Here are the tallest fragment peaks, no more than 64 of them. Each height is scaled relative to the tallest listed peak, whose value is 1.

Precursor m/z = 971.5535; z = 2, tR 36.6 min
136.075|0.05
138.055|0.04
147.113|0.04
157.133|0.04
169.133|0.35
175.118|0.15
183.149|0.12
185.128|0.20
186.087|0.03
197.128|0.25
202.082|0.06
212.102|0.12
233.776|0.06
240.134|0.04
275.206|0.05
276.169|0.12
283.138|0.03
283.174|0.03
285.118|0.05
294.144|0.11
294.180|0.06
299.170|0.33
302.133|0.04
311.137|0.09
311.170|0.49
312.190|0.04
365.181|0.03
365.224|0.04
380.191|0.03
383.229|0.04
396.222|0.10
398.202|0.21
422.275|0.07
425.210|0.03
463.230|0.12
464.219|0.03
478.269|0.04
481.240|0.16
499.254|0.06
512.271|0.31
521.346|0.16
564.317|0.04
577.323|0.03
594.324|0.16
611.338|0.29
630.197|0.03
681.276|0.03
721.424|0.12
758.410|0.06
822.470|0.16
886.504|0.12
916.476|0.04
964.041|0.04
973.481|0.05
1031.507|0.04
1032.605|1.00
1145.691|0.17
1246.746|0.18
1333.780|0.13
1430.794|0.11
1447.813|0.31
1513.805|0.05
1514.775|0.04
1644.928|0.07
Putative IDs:
1. IANPVNSTIPITAEVFKK [very strong]
Explained intensity: 74%
Protein match: Malate dehydrogenase, mitochondrial (MDH2, P40926)
Species: Homo sapiens
Precursor neutral mass: 1941.092 Da
Interpreted peaks:
* 147.113 = y(1)
* 275.206 = y(2)
* 422.275 = y(3)
* 521.346 = y(4)
* 721.424 = y(6)
* 822.470 = y(7)
* 1032.605 = y(9)
* 1145.691 = y(10)
* 1246.746 = y(11)
* 1333.780 = y(12)
* 1447.813 = y(13)
* 185.128 = b(2)
* 299.170 = b(3)
* 396.222 = b(4)
* 1430.794 = y(13)-17
* 478.269 = b(5)-17
* 157.133 = a(2)
* 169.133 = int. PV-28
* 186.087 = int. AN
* 197.128 = int. PV
* 202.082 = int. NS
* 212.102 = int. NP
* 276.169 = int. FK
* 283.138 = int. ANP
* 294.180 = int. TIP-18
* 302.133 = int. TAE
* 311.170 = int. NPV
* 312.190 = int. TIP
* 383.229 = int. PITA
* 398.202 = int. PVNS
* 425.210 = int. NPVN
* 499.254 = int. PVNST
* 512.271 = int. PITAE
* 611.338 = int. PITAEV

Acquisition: The sample was obtained from Homo sapiens. The sample: material: lung tissue; clinical group: lung squamous cell carcinoma tumor; method: label-free LC-MS/MS, Q Exactive, basic reversed-phase fractionation; fraction: bRPLC fraction 11. Tandem mass spectra were obtained by HCD.